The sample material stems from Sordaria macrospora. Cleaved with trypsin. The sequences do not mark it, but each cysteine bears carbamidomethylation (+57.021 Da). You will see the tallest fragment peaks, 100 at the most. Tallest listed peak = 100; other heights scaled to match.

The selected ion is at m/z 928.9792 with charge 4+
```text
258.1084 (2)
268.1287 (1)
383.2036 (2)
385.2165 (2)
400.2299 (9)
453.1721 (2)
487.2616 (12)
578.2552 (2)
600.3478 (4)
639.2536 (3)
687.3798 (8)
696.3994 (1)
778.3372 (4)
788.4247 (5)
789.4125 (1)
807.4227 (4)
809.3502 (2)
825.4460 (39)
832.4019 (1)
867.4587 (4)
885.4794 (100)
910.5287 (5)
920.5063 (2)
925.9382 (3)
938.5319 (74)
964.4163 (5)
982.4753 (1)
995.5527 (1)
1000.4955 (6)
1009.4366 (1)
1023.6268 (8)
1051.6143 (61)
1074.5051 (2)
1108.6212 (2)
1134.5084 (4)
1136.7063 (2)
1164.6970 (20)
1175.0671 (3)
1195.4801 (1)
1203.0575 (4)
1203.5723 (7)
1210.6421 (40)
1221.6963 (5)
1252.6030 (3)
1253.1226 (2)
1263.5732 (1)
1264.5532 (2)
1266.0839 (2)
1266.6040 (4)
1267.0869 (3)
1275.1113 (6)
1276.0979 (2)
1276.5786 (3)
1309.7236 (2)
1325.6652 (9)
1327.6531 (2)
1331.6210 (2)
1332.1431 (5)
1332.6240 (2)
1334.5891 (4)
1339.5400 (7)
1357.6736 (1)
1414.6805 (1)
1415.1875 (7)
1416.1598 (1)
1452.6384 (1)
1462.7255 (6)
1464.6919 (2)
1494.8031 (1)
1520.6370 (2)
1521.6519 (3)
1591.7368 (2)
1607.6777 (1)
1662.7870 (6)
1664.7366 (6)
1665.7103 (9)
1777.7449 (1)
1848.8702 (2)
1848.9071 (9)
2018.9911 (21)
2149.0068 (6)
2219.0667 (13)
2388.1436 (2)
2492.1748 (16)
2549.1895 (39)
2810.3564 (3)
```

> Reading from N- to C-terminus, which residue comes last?
Residue: arginine (R).

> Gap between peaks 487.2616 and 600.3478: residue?
The peaks are 113.0862 apart, matching leucine or isoleucine (L/I) with residue mass 113.0841.

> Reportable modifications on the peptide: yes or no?
Modifications to report: none.

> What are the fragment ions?
400.2299 [y4], 487.2616 [y5 +S], 600.3478 [y6 +L], 687.3798 [y7 +S], 788.4247 [y8 +T], 885.4794 [y9 +P], 1000.4955 [y10 +D], 1210.6421 [y12 +PL], 1325.6652 [y13 +D], 1462.7255 [y14 +H], 1662.7870 [y16 +AE], 1848.8702 [y17 +W], 2018.9911 [y19 +GL], 1074.5051 [y20^2 +E], 2219.0667 [y21 +A], 1203.0575 [y23^2 +GE], 2492.1748 [y24 +S], 2549.1895 [y25 +G], 1275.1113 [y25^2], 1331.6210 [y26^2 +L], 385.2165 [b3 +EVR], 696.3994 [b6 +PIT], 825.4460 [b7 +E], 938.5319 [b8 +L], 1051.6143 [b9 +I], 1164.6970 [b10 +L], 1221.6963 [b11 +G], 1494.8031 [b14 +SGE], 1414.6805 [b26^2], 383.2036 [y4-17], 867.4587 [y9-18], 2388.1436 [y23-17], 1266.0839 [y25-18^2], 1266.6040 [y25-17^2], 807.4227 [b7-18], 920.5063 [b8-18], 2810.3564 [b26-18], 910.5287 [a8], 1136.7063 [a10], 258.1084 [int GEA], 453.1721 [int AEHD]

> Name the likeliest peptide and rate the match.
EVRPITELILGSGEAEGLWAEHDPLDPTSLSPGAR
Certainty: 0.99

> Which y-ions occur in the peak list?
y4, y5, y6, y7, y8, y9, y10, y12, y13, y14, y16, y17, y19, y20, y21, y23, y24, y25 and y26.

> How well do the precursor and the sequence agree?
The m/z should be 928.9759 in theory, so the error is +3.6 ppm.